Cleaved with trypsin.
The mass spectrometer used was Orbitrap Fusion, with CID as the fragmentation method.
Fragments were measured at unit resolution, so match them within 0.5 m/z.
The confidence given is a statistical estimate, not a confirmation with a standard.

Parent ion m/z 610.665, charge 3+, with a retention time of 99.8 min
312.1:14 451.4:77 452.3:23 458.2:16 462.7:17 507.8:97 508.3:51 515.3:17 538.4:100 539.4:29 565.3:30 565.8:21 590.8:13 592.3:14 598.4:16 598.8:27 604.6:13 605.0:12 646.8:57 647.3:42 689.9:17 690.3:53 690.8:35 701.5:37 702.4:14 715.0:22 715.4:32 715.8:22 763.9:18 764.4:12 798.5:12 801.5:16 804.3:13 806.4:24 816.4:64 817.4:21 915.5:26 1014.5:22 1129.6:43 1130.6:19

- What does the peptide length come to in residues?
  Number of residues: 10.

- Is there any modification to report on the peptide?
  Yes, it has an iTRAQ 8-plex tag on the N-terminus and an iTRAQ 8-plex tag on K10.

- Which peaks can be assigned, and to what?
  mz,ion
538.4,y2
507.8,b6^2+
451.4,y1
816.4,y4
646.8,b8^2+
1129.6,b7
701.5,y3
690.8,b9^2+
565.3,b7^2+ or y7^2+
539.4,y2 13C
915.5,y5 or b5
1014.5,b6
817.4,y4 13C
1130.6,b7 13C
515.3,y6^2+
689.9,y9^2+
458.2,y5^2+ or b5^2+
801.5,b4
604.6,parent-H2O^3+
798.5,y4-H2O

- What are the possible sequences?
    [iTRAQ8plex]-FYSVNVDYSK[iTRAQ8plex]: 0.99

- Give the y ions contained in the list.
  y1, y2, y3, y4, y6 and y9.